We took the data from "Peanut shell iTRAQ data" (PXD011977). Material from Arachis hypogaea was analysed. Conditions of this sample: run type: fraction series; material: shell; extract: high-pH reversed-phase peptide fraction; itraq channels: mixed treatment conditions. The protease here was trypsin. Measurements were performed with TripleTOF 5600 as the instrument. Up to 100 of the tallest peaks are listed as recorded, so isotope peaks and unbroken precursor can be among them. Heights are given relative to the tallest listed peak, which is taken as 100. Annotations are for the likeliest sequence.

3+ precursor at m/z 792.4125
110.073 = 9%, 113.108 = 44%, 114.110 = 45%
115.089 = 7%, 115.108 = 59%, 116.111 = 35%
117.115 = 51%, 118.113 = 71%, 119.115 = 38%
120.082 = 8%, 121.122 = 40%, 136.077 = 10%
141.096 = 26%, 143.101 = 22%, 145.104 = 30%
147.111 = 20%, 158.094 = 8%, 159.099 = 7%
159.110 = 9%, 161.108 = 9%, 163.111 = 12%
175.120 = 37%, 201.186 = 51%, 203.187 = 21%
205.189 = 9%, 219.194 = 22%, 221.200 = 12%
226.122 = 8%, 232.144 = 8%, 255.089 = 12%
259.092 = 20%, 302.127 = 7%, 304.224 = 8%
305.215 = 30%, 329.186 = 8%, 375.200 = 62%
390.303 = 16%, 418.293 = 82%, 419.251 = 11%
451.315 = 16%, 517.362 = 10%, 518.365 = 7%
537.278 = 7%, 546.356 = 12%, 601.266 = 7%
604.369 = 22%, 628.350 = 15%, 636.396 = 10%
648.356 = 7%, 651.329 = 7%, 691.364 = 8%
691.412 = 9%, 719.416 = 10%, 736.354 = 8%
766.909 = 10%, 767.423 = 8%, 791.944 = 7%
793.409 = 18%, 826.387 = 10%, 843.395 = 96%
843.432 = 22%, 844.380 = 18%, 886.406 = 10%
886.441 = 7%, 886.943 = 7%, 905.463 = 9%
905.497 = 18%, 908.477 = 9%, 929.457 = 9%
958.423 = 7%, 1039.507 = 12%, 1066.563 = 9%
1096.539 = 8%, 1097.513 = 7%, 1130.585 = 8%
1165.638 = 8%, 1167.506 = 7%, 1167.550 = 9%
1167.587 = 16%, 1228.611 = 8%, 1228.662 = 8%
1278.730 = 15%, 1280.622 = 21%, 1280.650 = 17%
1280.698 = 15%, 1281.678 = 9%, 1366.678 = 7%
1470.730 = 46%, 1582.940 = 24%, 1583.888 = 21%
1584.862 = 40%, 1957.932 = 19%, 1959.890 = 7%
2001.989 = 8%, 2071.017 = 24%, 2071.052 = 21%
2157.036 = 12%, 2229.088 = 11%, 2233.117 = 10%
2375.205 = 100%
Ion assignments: 175.120 y1 +R | 375.200 y3 +AE | 843.395 y7 | 958.423 y8 +D | 1470.730 y13 | 886.441 y16 2+ +SVD | 1957.932 y18 +AN[Deamidated] | 418.293 b1 +[iTRAQ8plex]-L | 604.369 b3 +AN[Deamidated] | 905.497 b6 +SVD | 766.909 b12 2+ | 158.094 y1-NH3 | 601.266 y5-NH3 | 826.387 y7-NH3 | 1096.539 y9-H2O | 1097.513 y9-NH3 | 1130.585 b9-H2O | 390.303 a1 | 2375.205 parent | 305.215 cleaved tag | 113.108 tag reporter | 114.110 tag reporter | 115.108 tag reporter | 116.111 tag reporter | 117.115 tag reporter | 118.113 tag reporter | 119.115 tag reporter | 121.122 tag reporter | 886.943 y16 2+ isotope
Best hit: [iTRAQ8plex]-LAN[Deamidated]SVDVGSLRDPQQDAER (confidence 40%)